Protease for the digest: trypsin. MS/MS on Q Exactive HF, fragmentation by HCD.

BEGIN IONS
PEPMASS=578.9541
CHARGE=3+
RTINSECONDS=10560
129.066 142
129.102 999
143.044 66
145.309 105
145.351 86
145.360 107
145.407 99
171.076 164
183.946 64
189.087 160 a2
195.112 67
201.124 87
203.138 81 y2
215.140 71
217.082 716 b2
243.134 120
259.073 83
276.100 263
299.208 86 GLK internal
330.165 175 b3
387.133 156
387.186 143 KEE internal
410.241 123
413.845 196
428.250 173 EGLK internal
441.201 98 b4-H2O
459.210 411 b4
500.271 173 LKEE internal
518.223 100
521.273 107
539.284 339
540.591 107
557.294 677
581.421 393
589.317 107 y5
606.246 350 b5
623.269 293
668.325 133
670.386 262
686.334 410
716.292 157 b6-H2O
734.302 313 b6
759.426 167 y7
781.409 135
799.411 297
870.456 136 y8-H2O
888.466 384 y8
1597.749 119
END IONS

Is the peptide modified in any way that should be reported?
Yes, the peptide bears oxidation on M5.

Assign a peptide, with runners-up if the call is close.
TDLEM(+15.99)QIEGLKEELA [99%]

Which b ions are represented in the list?
b2, b3, b4, b5 and b6.

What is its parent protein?
Keratin, type I cytoskeletal 16 (KRT16, P08779), residues 235 to 249; the same sequence is also encoded elsewhere (other genes: 1).

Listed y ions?
y2, y5, y7 and y8.

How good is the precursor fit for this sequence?
The theoretical value, m/z 578.9537, yields a relative error of +0.7 ppm.